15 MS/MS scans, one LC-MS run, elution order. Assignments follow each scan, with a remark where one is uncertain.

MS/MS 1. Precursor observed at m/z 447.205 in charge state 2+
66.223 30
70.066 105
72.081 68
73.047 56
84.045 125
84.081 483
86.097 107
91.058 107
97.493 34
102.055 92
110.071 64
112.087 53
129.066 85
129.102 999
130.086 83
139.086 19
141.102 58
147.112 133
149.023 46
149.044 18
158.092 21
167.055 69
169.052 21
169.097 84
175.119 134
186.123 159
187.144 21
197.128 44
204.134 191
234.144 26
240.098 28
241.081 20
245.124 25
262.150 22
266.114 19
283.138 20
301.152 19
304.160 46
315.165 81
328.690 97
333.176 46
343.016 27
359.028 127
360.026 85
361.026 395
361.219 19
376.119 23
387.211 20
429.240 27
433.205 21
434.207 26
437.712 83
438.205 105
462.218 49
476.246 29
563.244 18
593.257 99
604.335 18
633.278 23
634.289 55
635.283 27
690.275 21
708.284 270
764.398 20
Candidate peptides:
- GKDMEEGK (confidence 99%)
Peak labels:
- 84.05: immonium E-H2O
- 84.08: immonium K-NH3
- 102.06: immonium E
- 129.10: y1-H2O
- 130.09: y1-NH3
- 147.11: y1
- 169.10: b2-NH3
- 186.12: b2
- 204.13: y2
- 283.14: b3-H2O
- 301.15: b3
- 315.17: y3-H2O
- 333.18: y3
- 376.12: internal-DME
- 462.22: y4
- 593.26: y5
- 690.28: b6
- 708.28: y6

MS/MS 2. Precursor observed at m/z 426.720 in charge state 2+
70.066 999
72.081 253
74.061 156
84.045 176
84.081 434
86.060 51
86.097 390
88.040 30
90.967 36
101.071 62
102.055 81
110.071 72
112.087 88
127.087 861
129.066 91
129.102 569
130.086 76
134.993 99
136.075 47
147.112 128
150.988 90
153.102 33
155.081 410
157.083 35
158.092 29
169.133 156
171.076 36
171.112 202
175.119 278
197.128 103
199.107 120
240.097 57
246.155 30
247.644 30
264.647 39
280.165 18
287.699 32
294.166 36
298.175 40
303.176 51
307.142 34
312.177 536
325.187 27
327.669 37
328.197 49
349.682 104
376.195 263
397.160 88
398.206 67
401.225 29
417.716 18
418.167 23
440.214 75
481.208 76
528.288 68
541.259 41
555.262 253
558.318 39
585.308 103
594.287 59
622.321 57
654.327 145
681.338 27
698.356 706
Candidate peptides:
- TPVQDHR (confidence 99%)
Peak labels:
- 70.07: immonium P
- 72.08: immonium V
- 74.06: a1
- 84.05: immonium Q-NH3
- 88.04: immonium D
- 101.07: immonium Q
- 110.07: immonium H
- 112.09: immonium R-NH3
- 158.09: y1-NH3
- 171.11: a2
- 175.12: y1
- 199.11: b2
- 280.17: b3-H2O
- 294.17: y2-H2O
- 298.18: b3
- 312.18: y2
- 325.19: internal-PVQ
- 327.67: y5²⁺
- 376.20: y6²⁺
- 417.72: p-H2O²⁺
- 440.21: internal-PVQD
- 541.26: b5
- 555.26: y4
- 654.33: y5

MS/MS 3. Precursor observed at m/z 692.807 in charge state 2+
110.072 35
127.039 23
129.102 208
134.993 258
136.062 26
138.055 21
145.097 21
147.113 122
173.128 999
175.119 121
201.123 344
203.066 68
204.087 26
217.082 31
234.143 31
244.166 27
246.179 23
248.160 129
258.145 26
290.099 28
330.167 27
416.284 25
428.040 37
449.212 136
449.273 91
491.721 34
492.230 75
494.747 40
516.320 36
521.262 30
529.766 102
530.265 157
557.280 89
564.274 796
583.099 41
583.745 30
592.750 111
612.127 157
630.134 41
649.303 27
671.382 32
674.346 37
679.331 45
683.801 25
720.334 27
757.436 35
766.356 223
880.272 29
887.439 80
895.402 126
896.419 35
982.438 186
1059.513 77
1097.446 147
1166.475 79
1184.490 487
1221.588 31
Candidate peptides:
- SLSDSESDDSKSK (confidence 99%)
Peak labels:
- 129.10: y1-H2O
- 147.11: y1
- 173.13: a2
- 201.12: b2
- 203.07: internal-SD
- 217.08: internal-SE
- 234.14: y2
- 290.10: internal-SDS
- 449.27: y4
- 491.72: y9²⁺
- 583.75: y11-H2O²⁺
- 592.75: y11²⁺
- 649.30: y12²⁺
- 679.33: y6
- 683.80: p-H2O²⁺
- 766.36: y7
- 895.40: y8
- 982.44: y9
- 1097.45: y10
- 1166.48: y11-H2O
- 1184.49: y11

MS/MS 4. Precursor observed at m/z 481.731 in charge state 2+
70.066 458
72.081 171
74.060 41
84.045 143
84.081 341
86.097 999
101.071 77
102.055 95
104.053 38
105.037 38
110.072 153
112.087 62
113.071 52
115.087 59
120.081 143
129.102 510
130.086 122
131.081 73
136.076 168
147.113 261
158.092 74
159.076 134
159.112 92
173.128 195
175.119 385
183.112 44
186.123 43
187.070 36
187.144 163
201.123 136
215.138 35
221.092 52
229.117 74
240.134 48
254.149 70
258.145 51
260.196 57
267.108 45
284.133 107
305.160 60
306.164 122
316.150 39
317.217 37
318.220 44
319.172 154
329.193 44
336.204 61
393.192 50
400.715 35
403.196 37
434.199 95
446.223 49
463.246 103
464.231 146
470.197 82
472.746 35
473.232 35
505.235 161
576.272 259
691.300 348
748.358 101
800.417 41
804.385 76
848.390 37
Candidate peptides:
- ASLDAADSGR (confidence 99%)
Peak labels:
- 86.10: immonium L/I
- 112.09: immonium R-NH3
- 131.08: a2
- 158.09: y1-NH3
- 159.08: b2
- 175.12: y1
- 254.15: b3-H2O
- 316.15: internal-SLD
- 319.17: y3
- 434.20: y4
- 505.24: y5
- 576.27: y6
- 691.30: y7
- 804.39: y8

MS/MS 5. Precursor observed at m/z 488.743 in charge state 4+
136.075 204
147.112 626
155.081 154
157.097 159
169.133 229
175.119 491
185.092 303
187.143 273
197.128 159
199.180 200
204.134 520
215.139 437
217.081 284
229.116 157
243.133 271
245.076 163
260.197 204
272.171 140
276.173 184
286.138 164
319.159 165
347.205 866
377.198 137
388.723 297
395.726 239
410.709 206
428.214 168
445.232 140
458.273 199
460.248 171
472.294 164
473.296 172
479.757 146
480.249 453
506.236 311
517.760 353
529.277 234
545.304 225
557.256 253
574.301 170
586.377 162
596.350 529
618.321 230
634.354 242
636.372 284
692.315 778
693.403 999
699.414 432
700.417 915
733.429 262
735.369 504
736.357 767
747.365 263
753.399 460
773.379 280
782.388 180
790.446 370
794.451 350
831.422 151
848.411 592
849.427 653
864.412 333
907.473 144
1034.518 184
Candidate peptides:
- ETKSEETLDEGPPKYTK (confidence 90%)
Peak labels:
- 136.08: immonium Y
- 147.11: y1
- 395.73: y7²⁺
- 428.21: b4-H2O
- 460.25: y8²⁺
- 517.76: y9²⁺
- 557.26: b5-H2O
- 574.30: y10²⁺
- 636.37: y5
- 733.43: y6
- 790.45: y7
- 1034.52: y9

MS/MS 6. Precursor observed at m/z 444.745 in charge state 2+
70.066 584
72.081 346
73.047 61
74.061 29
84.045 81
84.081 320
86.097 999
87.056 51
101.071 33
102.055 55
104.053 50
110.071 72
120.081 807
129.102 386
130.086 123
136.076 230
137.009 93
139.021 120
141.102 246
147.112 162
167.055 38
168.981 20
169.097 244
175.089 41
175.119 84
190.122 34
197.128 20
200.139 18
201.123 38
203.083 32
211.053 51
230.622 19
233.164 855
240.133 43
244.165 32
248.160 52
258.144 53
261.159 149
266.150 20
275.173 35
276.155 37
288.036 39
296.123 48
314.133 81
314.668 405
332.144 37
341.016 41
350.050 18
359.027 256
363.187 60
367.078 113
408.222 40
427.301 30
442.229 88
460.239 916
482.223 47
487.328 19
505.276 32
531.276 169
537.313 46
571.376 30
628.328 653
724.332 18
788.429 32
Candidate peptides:
- LFPAPSEK (confidence 99%)
Peak labels:
- 70.07: immonium P
- 84.05: immonium E-H2O
- 84.08: immonium K-NH3
- 86.10: immonium L/I
- 102.06: immonium E
- 120.08: immonium F
- 129.10: y1-H2O
- 130.09: y1-NH3
- 141.10: internal-PA-CO
- 147.11: y1
- 169.10: internal-PA
- 230.62: y4²⁺
- 233.16: a2
- 258.14: y2-H2O
- 261.16: b2
- 266.15: internal-PAP
- 276.16: y2
- 296.12: internal-PSE-H2O
- 314.13: internal-PSE
- 314.67: y6²⁺
- 363.19: y3
- 442.23: y4-H2O
- 460.24: y4
- 482.22: internal-PAPSE
- 531.28: y5
- 628.33: y6

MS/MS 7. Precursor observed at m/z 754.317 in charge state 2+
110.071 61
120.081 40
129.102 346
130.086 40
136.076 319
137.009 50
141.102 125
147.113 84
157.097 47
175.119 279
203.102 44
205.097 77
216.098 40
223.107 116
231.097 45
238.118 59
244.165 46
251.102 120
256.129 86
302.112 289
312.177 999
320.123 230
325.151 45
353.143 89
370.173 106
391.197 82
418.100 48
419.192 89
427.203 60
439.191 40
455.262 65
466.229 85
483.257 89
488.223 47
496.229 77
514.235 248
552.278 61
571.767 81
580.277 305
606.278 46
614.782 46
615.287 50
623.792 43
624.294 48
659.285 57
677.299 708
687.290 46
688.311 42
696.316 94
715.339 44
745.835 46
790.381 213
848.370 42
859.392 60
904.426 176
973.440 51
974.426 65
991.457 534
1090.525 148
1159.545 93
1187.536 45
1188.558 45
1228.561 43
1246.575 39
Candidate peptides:
- YSS[Phospho]VSNIYSDHR (confidence 99%)
Peak labels:
- 110.07: immonium H
- 136.08: immonium Y
- 175.12: y1
- 223.11: a2
- 251.10: b2
- 312.18: y2
- 320.12: b3-H3PO4
- 391.20: internal-NIY
- 418.10: b3
- 419.19: b4-H3PO4
- 427.20: y3
- 496.23: y8²⁺
- 514.24: y4
- 580.28: y10-H3PO4²⁺
- 623.79: y11-H3PO4²⁺
- 624.29: y11-H3PO4²⁺ isotope
- 659.29: y5-H2O
- 677.30: y5
- 790.38: y6
- 904.43: y7
- 973.44: y8-H2O
- 974.43: y8-NH3
- 991.46: y8
- 1090.53: y9
- 1159.55: y10-H3PO4
- 1246.58: y11-H3PO4

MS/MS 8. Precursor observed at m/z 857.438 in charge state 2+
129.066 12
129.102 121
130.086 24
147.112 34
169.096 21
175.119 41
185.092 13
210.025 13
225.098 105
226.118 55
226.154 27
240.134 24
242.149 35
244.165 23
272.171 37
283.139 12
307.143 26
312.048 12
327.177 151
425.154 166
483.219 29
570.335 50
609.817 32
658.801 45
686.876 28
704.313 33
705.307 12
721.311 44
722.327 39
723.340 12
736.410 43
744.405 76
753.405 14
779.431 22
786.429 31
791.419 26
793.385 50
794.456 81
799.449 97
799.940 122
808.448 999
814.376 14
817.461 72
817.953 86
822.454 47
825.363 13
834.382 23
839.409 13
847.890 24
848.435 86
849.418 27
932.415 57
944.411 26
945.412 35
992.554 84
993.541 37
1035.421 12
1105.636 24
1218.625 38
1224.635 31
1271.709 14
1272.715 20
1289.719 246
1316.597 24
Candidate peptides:
- SRT[Phospho]PSLPTPPAREPK (confidence 75%)
- S[Phospho]RTPSLPTPPAREPK (confidence 15%)
Peak labels (top candidate):
- 129.10: y1-H2O
- 130.09: y1-NH3
- 147.11: y1
- 169.10: internal-PA
- 185.09: internal-PS
- 226.15: y2-H2O
- 244.17: y2
- 327.18: b3-H3PO4
- 425.15: b3
- 686.88: b13-H3PO4²⁺
- 704.31: b6-H2O
- 722.33: b6
- 794.46: y7
- 808.45: p-H3PO4²⁺
- 822.45: b8-H3PO4
- 848.44: p-H2O²⁺
- 992.55: y9
- 1105.64: y10
- 1271.71: y12-H2O
- 1272.72: y12-H2O isotope
- 1289.72: y12

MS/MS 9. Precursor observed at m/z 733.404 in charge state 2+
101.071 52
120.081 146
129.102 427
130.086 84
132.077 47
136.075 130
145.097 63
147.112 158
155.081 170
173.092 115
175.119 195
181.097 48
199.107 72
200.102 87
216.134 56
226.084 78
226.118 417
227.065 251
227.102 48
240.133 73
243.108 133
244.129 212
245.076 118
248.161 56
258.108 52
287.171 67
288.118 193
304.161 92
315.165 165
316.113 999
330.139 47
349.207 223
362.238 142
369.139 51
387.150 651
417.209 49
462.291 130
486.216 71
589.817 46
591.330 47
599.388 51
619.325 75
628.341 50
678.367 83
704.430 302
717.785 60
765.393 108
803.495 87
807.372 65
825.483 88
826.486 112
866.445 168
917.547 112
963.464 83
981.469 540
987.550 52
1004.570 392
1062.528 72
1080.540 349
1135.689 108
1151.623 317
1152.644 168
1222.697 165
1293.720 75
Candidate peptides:
- ATAAFSNVGTAISKK (confidence 99%)
Peak labels:
- 120.08: immonium F
- 129.10: y1-H2O
- 130.09: y1-NH3
- 145.10: a2
- 147.11: y1
- 155.08: b2-H2O
- 173.09: b2
- 216.13: a3
- 226.12: b3-H2O
- 244.13: b3
- 287.17: a4
- 315.17: b4
- 362.24: y3
- 704.43: y7
- 803.50: y8
- 917.55: y9
- 987.55: y10-NH3
- 1004.57: y10
- 1293.72: y13

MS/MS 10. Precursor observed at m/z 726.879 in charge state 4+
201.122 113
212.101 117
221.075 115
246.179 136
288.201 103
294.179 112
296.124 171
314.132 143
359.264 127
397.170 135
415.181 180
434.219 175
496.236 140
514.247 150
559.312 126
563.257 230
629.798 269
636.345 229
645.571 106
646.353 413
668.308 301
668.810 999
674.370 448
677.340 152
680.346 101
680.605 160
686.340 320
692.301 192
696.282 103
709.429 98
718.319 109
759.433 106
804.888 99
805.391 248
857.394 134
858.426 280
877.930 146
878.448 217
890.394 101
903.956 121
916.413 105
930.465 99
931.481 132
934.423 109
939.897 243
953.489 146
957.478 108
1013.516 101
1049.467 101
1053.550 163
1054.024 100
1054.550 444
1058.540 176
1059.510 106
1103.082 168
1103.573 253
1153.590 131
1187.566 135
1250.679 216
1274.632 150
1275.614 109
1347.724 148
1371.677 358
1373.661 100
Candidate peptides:
- SVPSETVVEDSRTGLPPVTDENHVIVK (confidence 90%)
Peak labels:
- 246.18: y2
- 359.26: y3
- 674.37: y12²⁺
- 709.43: y6
- 759.43: y14²⁺
- 953.49: y8
- 1053.55: y19²⁺
- 1054.55: y9
- 1103.08: y20²⁺
- 1250.68: y11
- 1347.72: y12

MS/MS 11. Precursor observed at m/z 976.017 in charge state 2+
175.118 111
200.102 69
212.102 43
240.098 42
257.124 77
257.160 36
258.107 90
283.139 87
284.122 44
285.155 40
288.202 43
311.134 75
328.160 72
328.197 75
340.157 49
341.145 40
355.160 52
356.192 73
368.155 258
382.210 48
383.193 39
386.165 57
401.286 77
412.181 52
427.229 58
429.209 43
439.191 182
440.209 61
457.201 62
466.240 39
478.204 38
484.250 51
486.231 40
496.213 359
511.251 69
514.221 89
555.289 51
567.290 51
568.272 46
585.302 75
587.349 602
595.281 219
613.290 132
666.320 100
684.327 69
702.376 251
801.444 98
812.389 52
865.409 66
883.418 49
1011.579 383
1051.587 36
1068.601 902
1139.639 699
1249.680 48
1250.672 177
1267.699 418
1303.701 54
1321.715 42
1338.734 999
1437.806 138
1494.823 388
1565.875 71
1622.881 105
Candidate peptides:
- EGAAGAGVAQAGPLVDGELLR (confidence 99%)
Peak labels:
- 175.12: y1
- 200.10: internal-AQ
- 240.10: b3-H2O
- 257.12: internal-QAG
- 258.11: b3
- 285.16: internal-GAGV
- 288.20: y2
- 311.13: b4-H2O
- 328.16: internal-AQAG
- 356.19: internal-GVAQ
- 368.16: b5-H2O
- 386.17: b5
- 401.29: y3
- 429.21: a6
- 439.19: b6-H2O
- 457.20: b6
- 486.23: a7
- 496.21: b7-H2O
- 514.22: b7
- 587.35: y5
- 595.28: b8-H2O
- 613.29: b8
- 666.32: b9-H2O
- 684.33: b9
- 702.38: y6
- 801.44: y7
- 812.39: b10
- 865.41: b11-H2O
- 883.42: b11
- 1011.58: y9
- 1068.60: y10
- 1139.64: y11
- 1249.68: y12-H2O
- 1250.67: y12-NH3
- 1267.70: y12
- 1321.72: y13-NH3
- 1338.73: y13
- 1437.81: y14
- 1494.82: y15
- 1622.88: y17

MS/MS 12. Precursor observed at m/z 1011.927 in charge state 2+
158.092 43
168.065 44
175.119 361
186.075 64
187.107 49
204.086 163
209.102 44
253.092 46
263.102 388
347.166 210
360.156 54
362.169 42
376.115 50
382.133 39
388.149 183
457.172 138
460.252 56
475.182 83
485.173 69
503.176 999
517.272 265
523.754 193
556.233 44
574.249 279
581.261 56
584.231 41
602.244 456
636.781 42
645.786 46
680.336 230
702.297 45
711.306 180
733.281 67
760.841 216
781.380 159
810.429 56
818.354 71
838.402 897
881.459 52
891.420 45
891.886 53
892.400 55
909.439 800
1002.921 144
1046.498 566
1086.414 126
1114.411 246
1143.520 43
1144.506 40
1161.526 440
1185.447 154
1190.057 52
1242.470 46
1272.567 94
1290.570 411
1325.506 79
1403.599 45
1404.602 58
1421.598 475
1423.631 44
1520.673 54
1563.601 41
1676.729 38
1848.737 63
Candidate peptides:
- [Gln->pyro-Glu]-QEFDVMEDHAGTYGLGDR (confidence 99%)
Peak labels:
- 158.09: y1-NH3
- 175.12: y1
- 209.10: internal-HA
- 253.09: internal-DH
- 263.10: internal-FD
- 347.17: y3
- 360.16: a3
- 362.17: internal-FDV
- 376.12: internal-MED
- 382.13: internal-EDH
- 388.15: b3
- 460.25: y4
- 475.18: a4
- 503.18: b4
- 517.27: y5
- 523.75: y10²⁺
- 574.25: a5
- 581.26: y11²⁺
- 584.23: b5-H2O
- 602.24: b5
- 636.78: y12-H2O²⁺
- 645.79: y12²⁺
- 680.34: y6
- 702.30: y13-H2O²⁺
- 711.31: y13²⁺
- 733.28: b6
- 760.84: y14²⁺
- 781.38: y7
- 818.35: y15²⁺
- 838.40: y8
- 891.89: y16²⁺
- 909.44: y9
- 1002.92: p-H2O²⁺
- 1046.50: y10
- 1086.41: a9
- 1114.41: b9
- 1143.52: y11-H2O
- 1144.51: y11-NH3
- 1161.53: y11
- 1185.45: b10
- 1242.47: b11
- 1272.57: y12-H2O
- 1290.57: y12
- 1325.51: b12-H2O
- 1403.60: y13-H2O
- 1404.60: y13-H2O isotope
- 1421.60: y13
- 1520.67: y14
- 1563.60: b14
- 1848.74: b17

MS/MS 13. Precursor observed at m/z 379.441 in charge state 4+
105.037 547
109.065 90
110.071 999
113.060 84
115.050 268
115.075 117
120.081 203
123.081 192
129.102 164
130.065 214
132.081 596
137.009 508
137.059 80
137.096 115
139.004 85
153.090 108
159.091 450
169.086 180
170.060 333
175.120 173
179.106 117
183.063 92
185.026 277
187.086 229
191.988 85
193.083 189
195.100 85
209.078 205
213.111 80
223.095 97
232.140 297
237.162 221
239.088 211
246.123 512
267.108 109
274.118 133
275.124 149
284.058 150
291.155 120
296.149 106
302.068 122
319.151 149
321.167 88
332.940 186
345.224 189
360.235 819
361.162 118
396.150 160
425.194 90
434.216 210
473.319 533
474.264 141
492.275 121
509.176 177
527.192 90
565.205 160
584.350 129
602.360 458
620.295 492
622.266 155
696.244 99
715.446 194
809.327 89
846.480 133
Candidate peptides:
- SWEEHMIEIGRK (confidence 99%)
Peak labels:
- 110.07: immonium H
- 129.10: y1-H2O
- 159.09: immonium W
- 237.16: y4²⁺
- 246.12: a2
- 274.12: b2
- 360.24: y3
- 396.15: internal-EEH
- 473.32: y4
- 492.28: y8²⁺
- 527.19: internal-EEHM
- 584.35: y5-H2O
- 602.36: y5
- 715.45: y6
- 846.48: y7

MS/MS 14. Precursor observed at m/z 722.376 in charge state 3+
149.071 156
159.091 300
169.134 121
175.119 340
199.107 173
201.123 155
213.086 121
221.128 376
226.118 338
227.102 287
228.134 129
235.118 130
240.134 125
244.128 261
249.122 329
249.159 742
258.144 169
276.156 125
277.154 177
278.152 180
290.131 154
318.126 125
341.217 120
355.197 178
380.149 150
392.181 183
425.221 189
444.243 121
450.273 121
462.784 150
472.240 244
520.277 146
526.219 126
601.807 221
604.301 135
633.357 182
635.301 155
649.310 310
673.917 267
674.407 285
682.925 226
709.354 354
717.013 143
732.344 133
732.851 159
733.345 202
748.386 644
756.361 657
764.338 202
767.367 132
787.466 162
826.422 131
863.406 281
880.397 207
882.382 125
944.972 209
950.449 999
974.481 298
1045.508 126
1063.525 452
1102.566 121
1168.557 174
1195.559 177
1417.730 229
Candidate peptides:
- LYDKIDPEKLSVDSHFMK (confidence 90%)
Peak labels:
- 199.11: internal-PE-CO
- 201.12: internal-LS
- 213.09: internal-DP
- 227.10: internal-PE
- 240.13: internal-EK-H2O
- 244.13: internal-DK
- 249.16: a2
- 258.14: internal-EK
- 277.15: b2
- 278.15: y2
- 355.20: internal-PEK
- 392.18: b3
- 425.22: y3
- 472.24: internal-DKID
- 520.28: b4
- 633.36: b5
- 649.31: y5
- 709.35: y12²⁺
- 748.39: b6
- 764.34: y6
- 863.41: y7
- 944.97: y16²⁺
- 950.45: y8
- 974.48: b8
- 1045.51: y9-H2O
- 1063.53: y9
- 1102.57: b9

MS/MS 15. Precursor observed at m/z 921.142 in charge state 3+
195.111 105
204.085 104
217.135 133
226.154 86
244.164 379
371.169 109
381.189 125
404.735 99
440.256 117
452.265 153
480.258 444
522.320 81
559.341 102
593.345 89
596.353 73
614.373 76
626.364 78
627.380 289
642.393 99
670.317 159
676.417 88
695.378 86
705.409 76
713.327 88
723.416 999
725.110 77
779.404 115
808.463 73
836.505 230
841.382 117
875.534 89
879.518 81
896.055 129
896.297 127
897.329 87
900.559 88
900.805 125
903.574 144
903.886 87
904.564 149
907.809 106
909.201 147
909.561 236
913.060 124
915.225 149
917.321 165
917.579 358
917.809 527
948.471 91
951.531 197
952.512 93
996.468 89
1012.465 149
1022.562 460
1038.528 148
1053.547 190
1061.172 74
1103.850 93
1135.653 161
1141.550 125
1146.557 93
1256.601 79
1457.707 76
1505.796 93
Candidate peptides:
- LMPPM[Oxidation]KNEPTTPSWLADIPPWVPK (confidence 60%)
- LM[Oxidation]PPMKNEPTTPSWLADIPPWVPK (confidence 30%)
Peak labels (top candidate):
- 217.14: a2
- 226.15: y2-H2O
- 244.16: y2
- 371.17: internal-PSW
- 381.19: internal-PPW
- 480.26: internal-PPWV
- 626.36: y5
- 670.32: internal-PTTPSW
- 713.33: internal-PPM[Oxidation]KNE
- 723.42: y6
- 836.51: y7
- 951.53: y8
- 1022.56: y9
- 1135.65: y10
- 1256.60: b11
- 1505.80: y13

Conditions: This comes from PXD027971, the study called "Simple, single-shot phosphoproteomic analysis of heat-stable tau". The study covers Macaca mulatta and Rattus norvegicus. Digestion enzyme: trypsin. Spectra were acquired on Q Exactive.